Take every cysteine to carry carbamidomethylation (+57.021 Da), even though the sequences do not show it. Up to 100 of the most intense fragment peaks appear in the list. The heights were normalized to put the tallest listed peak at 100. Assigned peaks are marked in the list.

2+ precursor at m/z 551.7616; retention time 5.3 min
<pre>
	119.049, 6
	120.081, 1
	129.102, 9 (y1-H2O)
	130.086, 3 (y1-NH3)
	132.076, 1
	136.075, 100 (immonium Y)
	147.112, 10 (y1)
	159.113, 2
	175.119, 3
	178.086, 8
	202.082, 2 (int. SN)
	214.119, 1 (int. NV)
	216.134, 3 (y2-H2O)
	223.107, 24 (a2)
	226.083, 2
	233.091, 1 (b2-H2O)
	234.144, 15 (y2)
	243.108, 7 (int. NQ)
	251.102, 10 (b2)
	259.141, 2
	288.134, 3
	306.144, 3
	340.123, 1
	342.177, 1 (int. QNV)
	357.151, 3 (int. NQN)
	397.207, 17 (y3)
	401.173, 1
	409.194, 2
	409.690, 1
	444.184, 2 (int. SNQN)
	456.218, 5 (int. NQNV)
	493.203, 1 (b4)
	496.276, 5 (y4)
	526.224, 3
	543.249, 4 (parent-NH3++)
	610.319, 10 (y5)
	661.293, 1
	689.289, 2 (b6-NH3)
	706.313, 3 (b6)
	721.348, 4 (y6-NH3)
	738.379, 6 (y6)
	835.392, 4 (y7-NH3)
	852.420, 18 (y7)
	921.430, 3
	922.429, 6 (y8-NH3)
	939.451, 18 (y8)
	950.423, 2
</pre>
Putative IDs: {"YSNQNVYSK": "confident"}
Molecular formula: C48H71N13O17
Calculated monoisotopic mass: 1101.5091 Da
Precursor error: -0.4 ppm
Intensity explained: 87%
Bond coverage: 8 of 8
From protein: Translocase of outer mitochondrial membrane (tom40, Q76P15)
Residues: 96-104
Neutral mass: 1101.509 Da

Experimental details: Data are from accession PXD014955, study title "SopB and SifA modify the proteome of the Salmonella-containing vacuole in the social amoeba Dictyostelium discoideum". Organisms in this study: Dictyostelium discoideum and Salmonella enterica subsp. enterica serovar Typhimurium str. 14028S. The sample: fraction: gel slice 7. Digest: trypsin. The instrument in this experiment was Q Exactive; ions were fragmented by HCD.